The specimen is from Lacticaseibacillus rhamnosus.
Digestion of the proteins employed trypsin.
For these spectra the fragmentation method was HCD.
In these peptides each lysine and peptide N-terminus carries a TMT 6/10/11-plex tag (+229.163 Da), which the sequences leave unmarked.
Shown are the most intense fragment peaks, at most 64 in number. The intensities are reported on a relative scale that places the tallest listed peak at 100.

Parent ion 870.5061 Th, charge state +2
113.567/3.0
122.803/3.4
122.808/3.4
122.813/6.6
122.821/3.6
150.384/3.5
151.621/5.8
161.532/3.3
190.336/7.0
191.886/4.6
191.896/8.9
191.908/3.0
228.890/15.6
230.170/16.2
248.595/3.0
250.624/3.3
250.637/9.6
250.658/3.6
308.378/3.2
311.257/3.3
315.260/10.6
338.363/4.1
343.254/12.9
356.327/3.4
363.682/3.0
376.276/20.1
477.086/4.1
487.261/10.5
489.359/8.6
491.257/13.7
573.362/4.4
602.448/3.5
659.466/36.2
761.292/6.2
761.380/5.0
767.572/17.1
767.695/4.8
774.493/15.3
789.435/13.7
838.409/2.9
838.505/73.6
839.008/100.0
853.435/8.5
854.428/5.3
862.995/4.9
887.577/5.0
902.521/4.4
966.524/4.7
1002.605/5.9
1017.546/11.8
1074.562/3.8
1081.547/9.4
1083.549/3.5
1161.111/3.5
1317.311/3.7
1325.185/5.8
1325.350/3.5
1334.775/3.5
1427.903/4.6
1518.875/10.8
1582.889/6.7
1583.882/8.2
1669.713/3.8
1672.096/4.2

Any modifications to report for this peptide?
Yes, this peptide has oxidation on M2 and deamidation on N7.

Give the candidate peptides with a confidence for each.
LM[Oxidation]FTDIN[Deamidated]GIIK (confidence 0.99)

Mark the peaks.
mz,ion
376.276,y1
489.359,y2
602.448,y3
659.466,y4
774.493,y5
887.577,y6
1002.605,y7
343.254,b1
853.435,b5
966.524,b6
1081.547,b7
573.362,b3-CH4SO
789.435,b5-CH4SO
902.521,b6-CH4SO
1017.546,b7-CH4SO
1074.562,b8-CH4SO
315.260,a1
838.505,precursor-CH4SO++
230.170,cleaved tag
839.008,precursor-CH4SO++ 13C

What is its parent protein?
Glutamine synthetase (glnA, Q9RDW7), residues 25 to 35.

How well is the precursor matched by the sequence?
Expected m/z 870.5045; deviation +1.8 ppm.

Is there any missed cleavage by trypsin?
No.

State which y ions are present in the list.
y1, y2, y3, y4, y5, y6 and y7.